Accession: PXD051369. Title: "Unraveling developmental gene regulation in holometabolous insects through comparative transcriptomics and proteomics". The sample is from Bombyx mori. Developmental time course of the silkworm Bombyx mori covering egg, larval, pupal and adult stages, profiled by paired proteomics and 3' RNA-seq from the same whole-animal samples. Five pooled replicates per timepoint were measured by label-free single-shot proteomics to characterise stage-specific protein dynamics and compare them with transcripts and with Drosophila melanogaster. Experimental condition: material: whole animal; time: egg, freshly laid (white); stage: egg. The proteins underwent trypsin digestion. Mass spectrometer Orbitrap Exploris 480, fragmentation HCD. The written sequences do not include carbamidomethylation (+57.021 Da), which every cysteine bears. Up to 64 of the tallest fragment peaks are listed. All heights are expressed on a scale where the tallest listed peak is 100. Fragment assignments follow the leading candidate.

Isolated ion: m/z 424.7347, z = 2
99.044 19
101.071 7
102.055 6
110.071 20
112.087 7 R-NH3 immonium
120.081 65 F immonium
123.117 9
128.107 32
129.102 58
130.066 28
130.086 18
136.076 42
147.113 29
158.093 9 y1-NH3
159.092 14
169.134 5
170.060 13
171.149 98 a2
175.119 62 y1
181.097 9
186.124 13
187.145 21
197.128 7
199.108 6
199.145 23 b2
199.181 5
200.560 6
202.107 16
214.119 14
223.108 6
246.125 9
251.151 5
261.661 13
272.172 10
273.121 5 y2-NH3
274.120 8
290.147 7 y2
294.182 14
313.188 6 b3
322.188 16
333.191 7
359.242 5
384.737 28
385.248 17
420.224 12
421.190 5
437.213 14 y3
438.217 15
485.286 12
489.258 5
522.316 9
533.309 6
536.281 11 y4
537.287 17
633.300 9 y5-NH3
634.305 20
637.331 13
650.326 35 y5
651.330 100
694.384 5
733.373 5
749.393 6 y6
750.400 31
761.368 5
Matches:
#1 VVNVFDR, confident
Theoretical neutral mass: 847.4552 Da | Error: -0.4 ppm | Share of listed intensity explained: 31% | Backbone bonds with an ion: 6 of 6 | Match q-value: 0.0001 | Order not fixed by the main ion series: none